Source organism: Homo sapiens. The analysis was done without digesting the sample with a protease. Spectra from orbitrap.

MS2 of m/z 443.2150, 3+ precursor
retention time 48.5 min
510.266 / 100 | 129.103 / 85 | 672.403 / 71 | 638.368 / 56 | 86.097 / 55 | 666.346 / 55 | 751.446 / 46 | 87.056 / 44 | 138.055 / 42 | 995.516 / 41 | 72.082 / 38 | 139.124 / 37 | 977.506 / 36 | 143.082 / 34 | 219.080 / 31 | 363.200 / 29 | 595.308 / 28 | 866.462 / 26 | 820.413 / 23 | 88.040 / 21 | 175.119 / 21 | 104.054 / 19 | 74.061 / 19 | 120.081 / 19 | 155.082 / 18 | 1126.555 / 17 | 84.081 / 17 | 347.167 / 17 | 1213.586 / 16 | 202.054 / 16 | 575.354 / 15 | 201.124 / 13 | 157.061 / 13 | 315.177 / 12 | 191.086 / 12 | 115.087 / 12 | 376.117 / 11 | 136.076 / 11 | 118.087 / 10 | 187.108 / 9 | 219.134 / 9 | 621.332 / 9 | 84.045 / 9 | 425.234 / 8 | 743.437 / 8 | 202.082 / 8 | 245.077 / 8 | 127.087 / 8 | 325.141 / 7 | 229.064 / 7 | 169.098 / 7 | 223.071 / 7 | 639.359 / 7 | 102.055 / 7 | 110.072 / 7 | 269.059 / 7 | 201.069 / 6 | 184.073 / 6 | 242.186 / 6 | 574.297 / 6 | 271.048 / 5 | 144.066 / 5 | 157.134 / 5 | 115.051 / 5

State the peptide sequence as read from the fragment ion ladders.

A precursor at m/z 443.2150 with charge 3+ means a neutral mass of 1326.623 Da.

y series (read from the C-terminus; start 19.018, water plus a proton):
y1 175.119: +156.101 = R
y3 363.200: +188.081 = a gap, perhaps G + M, or S + T
y4 510.266: +147.066 = F
y5 638.368: +128.102 = K
y6 751.446: +113.078 = L/I
y7 866.462: +115.016 = D
y8 995.516: +129.054 = E
y9 1126.555: +131.039 = M
y10 1213.586: +87.031 = S
How far from the last y ion to MH+? 114.04 = N

Sequence with mass gaps: NSMEDLKF{188.081}R. Read L as L or I.

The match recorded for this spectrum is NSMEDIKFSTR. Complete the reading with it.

ST accounts for the 188.081 gap (calc. 188.080).
Calculated mass 1326.624 Da; observed 1326.623 Da.

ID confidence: 99%
Labelled peaks: 510.266 (y4); 638.368 (y5); 86.097 (L/I immonium); 751.446 (y6); 87.056 (a1); 995.516 (y8); 977.506 (y8-H2O); 219.080 (internal SM); 363.200 (y3); 866.462 (y7); 88.040 (D immonium); 175.119 (y1); 104.054 (M immonium); 74.061 (T immonium); 120.081 (F immonium); 1126.555 (y9); 84.081 (K-NH3 immonium); 1213.586 (y10); 191.086 (internal SM-CO); 376.117 (internal MED); 621.332 (y5-NH3); 84.045 (E-H2O immonium); 202.082 (b2); 245.077 (internal ED); 102.055 (E immonium); 201.069 (internal SM-H2O); 184.073 (b2-H2O); 242.186 (internal IK)